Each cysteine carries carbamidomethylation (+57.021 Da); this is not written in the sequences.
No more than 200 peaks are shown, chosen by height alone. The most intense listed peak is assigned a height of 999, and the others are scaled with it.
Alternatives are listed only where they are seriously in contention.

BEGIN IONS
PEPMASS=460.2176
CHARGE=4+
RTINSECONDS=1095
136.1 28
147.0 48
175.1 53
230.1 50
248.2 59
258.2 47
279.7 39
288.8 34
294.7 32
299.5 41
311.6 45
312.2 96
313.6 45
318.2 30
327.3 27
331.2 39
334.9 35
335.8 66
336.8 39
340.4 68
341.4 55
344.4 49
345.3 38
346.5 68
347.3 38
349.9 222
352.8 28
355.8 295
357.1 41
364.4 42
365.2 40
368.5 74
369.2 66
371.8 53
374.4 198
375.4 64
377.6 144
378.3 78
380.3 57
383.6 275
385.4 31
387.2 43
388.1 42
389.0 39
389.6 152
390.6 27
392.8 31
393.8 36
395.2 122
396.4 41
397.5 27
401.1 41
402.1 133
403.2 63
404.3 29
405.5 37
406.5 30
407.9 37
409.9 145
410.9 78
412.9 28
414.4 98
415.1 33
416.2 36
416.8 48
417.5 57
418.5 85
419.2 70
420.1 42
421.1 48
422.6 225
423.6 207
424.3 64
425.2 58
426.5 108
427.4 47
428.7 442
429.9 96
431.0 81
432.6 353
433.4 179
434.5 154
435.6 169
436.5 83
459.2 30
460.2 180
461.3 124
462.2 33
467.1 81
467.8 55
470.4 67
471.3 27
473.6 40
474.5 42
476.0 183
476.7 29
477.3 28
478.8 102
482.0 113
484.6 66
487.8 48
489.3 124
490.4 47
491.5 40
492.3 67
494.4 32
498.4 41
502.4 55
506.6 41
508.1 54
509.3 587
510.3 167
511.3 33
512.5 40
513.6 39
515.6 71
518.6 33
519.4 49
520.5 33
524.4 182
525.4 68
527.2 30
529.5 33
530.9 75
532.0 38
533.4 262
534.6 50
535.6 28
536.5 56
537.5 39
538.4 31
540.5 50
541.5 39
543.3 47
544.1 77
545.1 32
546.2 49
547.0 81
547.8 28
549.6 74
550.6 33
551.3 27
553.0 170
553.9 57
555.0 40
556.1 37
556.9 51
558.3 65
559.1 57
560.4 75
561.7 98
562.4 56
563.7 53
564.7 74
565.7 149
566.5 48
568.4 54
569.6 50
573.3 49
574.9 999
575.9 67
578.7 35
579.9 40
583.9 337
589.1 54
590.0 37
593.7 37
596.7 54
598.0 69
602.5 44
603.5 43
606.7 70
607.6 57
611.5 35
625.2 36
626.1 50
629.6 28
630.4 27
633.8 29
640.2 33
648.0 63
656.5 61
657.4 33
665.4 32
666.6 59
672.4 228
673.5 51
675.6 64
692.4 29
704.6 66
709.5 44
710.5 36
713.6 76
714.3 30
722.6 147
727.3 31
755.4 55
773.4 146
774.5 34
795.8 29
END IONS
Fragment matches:
395.2,y3 +FTK
509.3,y4 +N
672.4,y5 +Y
773.4,y6 +T
402.1,b4
489.3,b5 +S
432.6,b8^2+ +HTH
533.4,b10^2+ +SN
583.9,b11^2+ +T
722.6,b13^2+ +YN
524.4,b10-18^2+
574.9,b11-18^2+
396.4,y3 isotope
490.4,b5 isotope
510.3,y4 isotope
673.5,y5 isotope
774.5,y6 isotope
Assignment: RSSASHTHSNTYNFTK (99%)
Theoretical neutral mass: 1836.8503 Da; Share of listed intensity explained: 25%; Bonds covered: 7 of 15; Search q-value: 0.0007; Measured neutral mass: 1836.841 Da

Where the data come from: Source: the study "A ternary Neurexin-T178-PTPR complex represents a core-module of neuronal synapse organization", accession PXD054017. The study covers Mus musculus and Rattus norvegicus. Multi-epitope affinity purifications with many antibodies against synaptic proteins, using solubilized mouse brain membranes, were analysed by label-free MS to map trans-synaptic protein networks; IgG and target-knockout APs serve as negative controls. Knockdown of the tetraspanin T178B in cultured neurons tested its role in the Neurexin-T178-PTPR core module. Sample conditions: material: brain membrane fraction; treatment: affinity purification with anti-NRX1A; method: Orbitrap Elite, CID top10. The peptides come from proteins digested with trypsin. How were the ions fragmented? By CID. MS2 resolution: low (0.5 m/z tolerance).